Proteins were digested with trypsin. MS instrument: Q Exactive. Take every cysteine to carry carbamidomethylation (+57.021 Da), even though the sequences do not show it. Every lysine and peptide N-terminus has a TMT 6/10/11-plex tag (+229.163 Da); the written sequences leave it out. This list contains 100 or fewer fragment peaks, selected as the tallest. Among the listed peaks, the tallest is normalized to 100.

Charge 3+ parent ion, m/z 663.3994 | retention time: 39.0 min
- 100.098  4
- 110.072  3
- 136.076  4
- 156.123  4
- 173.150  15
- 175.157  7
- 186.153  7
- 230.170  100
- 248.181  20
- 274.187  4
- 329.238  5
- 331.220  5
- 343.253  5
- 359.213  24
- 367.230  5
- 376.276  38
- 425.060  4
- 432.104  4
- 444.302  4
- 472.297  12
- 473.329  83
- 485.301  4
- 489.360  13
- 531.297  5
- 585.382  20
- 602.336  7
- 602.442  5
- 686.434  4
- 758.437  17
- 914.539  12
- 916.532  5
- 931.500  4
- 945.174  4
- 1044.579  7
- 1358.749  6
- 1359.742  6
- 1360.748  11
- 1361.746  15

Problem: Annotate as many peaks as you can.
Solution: 376.28 y1, 473.33 y2, 359.21 b1, 472.30 b2, 585.38 b3, 686.43 b4, 914.54 b6, 758.44 b9^2, 331.22 a1, 444.30 a2, 602.34 DEK internal, 230.17 whole tag

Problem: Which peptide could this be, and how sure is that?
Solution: ELLTLDEKDPK
Assignment confidence: 99%

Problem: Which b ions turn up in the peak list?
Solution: b1, b2, b3, b4, b6 and b9.

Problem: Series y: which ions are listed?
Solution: y1 and y2.

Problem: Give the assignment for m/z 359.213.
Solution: m/z 359.213 is b1: the first residue (E), charge 1+.

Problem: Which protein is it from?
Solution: Small ribosomal subunit protein uS4 (rps9, Q6P5M3), residues 59 to 69.